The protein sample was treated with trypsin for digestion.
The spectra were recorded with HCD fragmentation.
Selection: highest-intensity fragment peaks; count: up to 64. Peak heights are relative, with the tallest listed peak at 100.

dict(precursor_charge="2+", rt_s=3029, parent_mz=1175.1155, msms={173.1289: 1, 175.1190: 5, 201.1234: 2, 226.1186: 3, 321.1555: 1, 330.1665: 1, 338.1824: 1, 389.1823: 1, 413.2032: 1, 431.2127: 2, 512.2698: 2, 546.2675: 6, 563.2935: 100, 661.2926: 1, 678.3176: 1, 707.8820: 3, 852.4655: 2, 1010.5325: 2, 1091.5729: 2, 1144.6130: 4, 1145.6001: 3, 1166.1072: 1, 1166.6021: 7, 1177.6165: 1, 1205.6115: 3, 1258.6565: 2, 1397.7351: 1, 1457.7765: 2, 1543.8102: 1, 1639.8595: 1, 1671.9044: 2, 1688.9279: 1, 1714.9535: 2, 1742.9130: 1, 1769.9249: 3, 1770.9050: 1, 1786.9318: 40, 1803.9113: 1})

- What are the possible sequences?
  SLETVYLERNPLQKDPQYR (prob. 0.99)

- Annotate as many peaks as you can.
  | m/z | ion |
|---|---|
| 173.13 | a2 |
| 175.12 | y1 |
| 201.12 | b2 |
| 226.12 | internal PQ |
| 321.16 | y2-NH3 |
| 330.17 | b3 |
| 338.18 | y2 |
| 389.18 | internal PQY |
| 413.20 | b4-H2O |
| 431.21 | b4 |
| 512.27 | b5-H2O |
| 546.27 | y4-NH3 |
| 563.29 | y4 |
| 661.29 | y5-NH3 |
| 678.32 | y5 |
| 707.88 | y11++ |
| 1010.53 | y16++ |
| 1091.57 | b9 |
| 1144.61 | y9 |
| 1166.11 | precursor-H2O++ |
| 1166.60 | precursor-NH3++ |
| 1177.62 | a10 |
| 1205.61 | b10 |
| 1258.66 | y10 |
| 1397.74 | b12-H2O |
| 1543.81 | b13 |
| 1639.86 | y13-NH3 |
| 1671.90 | b14 |
| 1786.93 | b15 |

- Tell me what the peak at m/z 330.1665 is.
  m/z 330.1665 is b3: the first 3 residues (SLE), charge 1+.

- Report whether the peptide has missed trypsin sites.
  2 in total, after R9 and K14.

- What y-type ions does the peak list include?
  y1, y2, y4, y5, y9, y10, y11 and y16.